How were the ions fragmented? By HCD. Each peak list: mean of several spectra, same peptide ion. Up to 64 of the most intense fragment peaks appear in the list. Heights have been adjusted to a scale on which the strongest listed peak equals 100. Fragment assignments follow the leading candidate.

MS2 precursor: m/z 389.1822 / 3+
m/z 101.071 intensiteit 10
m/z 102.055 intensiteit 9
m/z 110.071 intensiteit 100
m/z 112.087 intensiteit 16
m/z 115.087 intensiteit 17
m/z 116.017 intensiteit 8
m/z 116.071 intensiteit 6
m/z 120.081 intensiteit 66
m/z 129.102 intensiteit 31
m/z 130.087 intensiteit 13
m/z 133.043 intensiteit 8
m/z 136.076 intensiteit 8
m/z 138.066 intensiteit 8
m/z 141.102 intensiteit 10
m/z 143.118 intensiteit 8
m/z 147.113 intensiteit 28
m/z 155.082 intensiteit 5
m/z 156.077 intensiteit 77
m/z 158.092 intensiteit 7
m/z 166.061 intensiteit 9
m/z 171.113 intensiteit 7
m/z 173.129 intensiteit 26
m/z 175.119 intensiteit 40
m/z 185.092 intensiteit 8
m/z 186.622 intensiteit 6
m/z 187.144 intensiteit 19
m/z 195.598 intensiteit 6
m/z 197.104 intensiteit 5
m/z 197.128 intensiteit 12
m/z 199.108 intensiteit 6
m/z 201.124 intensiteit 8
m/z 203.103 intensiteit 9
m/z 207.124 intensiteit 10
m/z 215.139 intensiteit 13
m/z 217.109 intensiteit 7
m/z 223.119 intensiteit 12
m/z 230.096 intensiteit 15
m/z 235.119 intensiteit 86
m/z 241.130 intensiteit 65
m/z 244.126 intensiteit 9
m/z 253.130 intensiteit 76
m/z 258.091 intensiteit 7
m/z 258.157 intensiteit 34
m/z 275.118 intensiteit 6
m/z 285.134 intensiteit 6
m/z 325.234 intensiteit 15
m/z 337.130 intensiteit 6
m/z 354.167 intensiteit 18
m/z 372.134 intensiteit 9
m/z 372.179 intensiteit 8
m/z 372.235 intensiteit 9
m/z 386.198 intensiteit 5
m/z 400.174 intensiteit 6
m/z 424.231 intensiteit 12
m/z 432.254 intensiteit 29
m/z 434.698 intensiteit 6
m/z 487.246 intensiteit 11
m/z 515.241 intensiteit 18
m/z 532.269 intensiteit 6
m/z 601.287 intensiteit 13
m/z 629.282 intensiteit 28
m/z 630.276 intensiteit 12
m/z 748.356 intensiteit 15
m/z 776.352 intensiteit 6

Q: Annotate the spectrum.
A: imm H (110.071); imm R-17 (112.087); imm F (120.081); imm C(cam) (133.043); y(1)-18 (138.066); y(1) (156.077); y(3)^2+ (195.598); PC(+57.02)-28 internal (230.096); y(2)-18 (235.119); b(2)-17 (241.130); y(2) (253.130); PC(+57.02) internal (258.091); b(2) (258.157); FH internal (285.134); PC(+57.02)N internal (372.134); y(3)-18 (372.179); a(4) (487.246); b(4) (515.241); a(5) (601.287); b(5) (629.282); b(5) isotope (630.276); a(6) (748.356); b(6) (776.352)

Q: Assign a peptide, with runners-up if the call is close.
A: TRPC(+57.02)NFHPH
Confidence in the match: high

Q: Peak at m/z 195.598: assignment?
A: The ion observed at m/z 195.598 is y(3)^2+. It represents the last 3 residues (HPH), charge 2+.

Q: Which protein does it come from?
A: Molybdenum cofactor biosynthesis protein B (moaB, P0AEZ9), residues 159 to 167.